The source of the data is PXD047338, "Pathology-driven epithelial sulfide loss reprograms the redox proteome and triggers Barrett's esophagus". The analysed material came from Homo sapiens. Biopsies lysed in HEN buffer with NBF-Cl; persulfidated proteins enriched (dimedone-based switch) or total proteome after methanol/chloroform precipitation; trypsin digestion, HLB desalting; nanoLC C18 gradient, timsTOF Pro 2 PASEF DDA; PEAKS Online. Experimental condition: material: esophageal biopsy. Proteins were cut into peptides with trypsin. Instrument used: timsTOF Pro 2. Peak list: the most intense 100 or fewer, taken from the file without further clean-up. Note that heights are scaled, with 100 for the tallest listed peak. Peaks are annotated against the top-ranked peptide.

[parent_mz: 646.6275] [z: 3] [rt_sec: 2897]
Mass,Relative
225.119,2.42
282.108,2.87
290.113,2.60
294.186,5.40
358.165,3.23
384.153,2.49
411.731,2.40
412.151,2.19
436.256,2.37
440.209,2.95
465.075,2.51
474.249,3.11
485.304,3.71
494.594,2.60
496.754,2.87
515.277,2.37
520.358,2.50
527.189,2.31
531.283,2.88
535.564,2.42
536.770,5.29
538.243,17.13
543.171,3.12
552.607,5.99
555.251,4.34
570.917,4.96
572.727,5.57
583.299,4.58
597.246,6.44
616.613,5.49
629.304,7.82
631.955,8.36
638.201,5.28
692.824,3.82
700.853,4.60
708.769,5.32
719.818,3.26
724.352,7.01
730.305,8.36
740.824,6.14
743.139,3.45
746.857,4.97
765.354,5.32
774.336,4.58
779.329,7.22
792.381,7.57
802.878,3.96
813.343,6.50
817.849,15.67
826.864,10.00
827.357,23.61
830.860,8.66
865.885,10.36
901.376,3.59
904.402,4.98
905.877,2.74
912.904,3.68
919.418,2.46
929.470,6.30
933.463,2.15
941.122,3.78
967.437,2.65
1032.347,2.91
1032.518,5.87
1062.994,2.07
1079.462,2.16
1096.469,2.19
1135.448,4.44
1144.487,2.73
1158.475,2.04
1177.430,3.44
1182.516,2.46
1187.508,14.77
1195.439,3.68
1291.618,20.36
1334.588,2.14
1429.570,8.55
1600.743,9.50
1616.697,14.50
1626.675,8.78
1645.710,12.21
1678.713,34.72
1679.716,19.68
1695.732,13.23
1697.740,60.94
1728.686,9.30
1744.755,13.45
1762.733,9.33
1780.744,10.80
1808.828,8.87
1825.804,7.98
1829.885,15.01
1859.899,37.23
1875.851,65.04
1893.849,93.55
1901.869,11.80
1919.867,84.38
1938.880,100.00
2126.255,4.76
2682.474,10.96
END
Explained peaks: 225.119 is b2-NH3 | 294.186 is y2 | 440.209 is b4-H2O | 474.249 is b8++ | 538.243 is y4 | 724.352 is y6 | 740.824 is y12++ | 765.354 is b13++ | 904.402 is y15-NH3++ | 912.904 is y15++ | 929.470 is b8-H2O | 1626.675 is b14-H2O | 1678.713 is y14-H2O | 1679.716 is y14-H2O M+1
Leading candidate: LQSELKTM(ox)QDSVEDFK plus an aluminium ion in place of three protons (+23.958 Da), site not determined, very weak